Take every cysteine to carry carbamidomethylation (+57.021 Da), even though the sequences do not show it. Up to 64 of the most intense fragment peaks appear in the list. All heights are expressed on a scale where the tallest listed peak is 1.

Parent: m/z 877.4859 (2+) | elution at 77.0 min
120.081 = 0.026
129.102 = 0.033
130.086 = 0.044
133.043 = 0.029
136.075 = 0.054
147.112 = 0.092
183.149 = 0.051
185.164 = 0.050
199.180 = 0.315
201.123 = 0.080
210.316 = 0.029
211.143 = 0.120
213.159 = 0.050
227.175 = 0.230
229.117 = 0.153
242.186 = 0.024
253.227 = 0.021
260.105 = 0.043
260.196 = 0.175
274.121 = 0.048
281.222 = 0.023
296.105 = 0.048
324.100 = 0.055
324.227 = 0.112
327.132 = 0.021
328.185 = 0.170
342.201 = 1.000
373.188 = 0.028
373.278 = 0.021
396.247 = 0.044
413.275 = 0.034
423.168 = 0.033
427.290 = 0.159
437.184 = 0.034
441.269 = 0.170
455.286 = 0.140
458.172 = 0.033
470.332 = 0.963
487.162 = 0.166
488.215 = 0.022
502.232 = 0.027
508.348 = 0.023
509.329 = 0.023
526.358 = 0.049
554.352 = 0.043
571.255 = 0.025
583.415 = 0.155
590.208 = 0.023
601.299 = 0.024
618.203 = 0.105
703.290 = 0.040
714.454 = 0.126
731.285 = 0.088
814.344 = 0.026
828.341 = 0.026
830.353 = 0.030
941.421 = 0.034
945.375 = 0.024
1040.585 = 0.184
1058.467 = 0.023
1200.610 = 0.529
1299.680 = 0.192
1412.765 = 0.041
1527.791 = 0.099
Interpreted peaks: y1 +K (147.112); y2 +I (260.196); y3 +I (373.278); y4 +P (470.332); y5 +L (583.415); y6 +M (714.454); y8 +YY (1040.585); y9 +C (1200.610); y10 +V (1299.680); y11 +L (1412.765); y12 +D (1527.791); b2 +LL (227.175); b3 +D (342.201); b4 +L (455.286); b5 +V (554.352); y1-H2O (129.102); y1-NH3 (130.086); y2-H2O (242.186); a2 (199.180); a4 (427.290); a5 (526.358); int(LP-CO) (183.149); int(LV-CO) (185.164); int(LD-CO) (201.123); int(LP) (211.143); int(LV) (213.159); int(LD) (229.117); int(VC) (260.105); int(CY-CO) (296.105); int(CY) (324.100); int(LPI) (324.227); int(YY) (327.132); int(DLV) (328.185); int(LVC) (373.188); int(VCY) (423.168); int(LDLV) (441.269); int(YYM) (458.172); int(CYY) (487.162); int(DLVC) (488.215); int(YYML) (571.255); int(CYYM) (618.203); imm. C(cam) (133.043); imm. Y (136.075)
Proposed sequence: LLDLVCYYMLPIIK
P(correct): 0.99
Other possibilities: none close
Chemical formula: C84H136N16O20S2; Precursor error: +0.8 ppm; Backbone bonds with an ion: 11 of 13; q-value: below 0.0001; From protein: Prosaposin-like (LOC116306814, A0A6P8IZZ5); Protein positions: 284-297; Measured neutral mass: 1752.957 Da

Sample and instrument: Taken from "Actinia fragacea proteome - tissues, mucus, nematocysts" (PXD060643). Species of origin: Actinia fragacea. Sample details: material: nematocysts; extract: SDT buffer protein extract, trypsin digest. Protease used: trypsin. The peptides were measured on Q Exactive HF.